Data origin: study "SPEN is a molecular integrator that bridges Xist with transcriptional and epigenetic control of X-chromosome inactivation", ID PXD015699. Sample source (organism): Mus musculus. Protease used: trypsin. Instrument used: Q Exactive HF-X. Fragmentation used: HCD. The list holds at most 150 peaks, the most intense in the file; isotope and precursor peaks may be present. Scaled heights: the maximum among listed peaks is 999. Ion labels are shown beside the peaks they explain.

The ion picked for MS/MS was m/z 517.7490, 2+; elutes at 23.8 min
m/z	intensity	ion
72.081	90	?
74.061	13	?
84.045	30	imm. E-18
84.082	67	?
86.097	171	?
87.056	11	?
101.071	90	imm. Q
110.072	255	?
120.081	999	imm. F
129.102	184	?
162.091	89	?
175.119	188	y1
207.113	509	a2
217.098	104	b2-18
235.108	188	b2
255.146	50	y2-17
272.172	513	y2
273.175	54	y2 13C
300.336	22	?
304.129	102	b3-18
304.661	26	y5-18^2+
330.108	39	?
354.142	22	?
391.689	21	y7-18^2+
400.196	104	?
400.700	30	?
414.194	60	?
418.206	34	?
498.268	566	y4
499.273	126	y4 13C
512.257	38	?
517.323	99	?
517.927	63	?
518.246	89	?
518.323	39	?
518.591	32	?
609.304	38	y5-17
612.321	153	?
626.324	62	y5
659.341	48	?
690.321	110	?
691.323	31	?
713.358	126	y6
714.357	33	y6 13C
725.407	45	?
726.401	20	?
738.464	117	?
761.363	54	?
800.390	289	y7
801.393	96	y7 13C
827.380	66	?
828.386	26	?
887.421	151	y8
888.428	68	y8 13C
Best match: FSSSQPEPR [0.99]
PTMs: none | Molecular formula: C44H67N13O16 | Calculated mass: 1033.4829 Da | Mass error: +0.6 ppm | Share of listed intensity explained: 67% | Backbone bonds with an ion: 7 of 8 | Protein match: Serine/threonine-protein kinase Chk1 (Chek1, O35280) | Order not shown by the fragments: P6-E7
Likely also present: SFSRPDHLNSHVR, 3+, precursor 517.93. Ions: y5 612.321, b6 690.321, y6 725.407, b7 827.380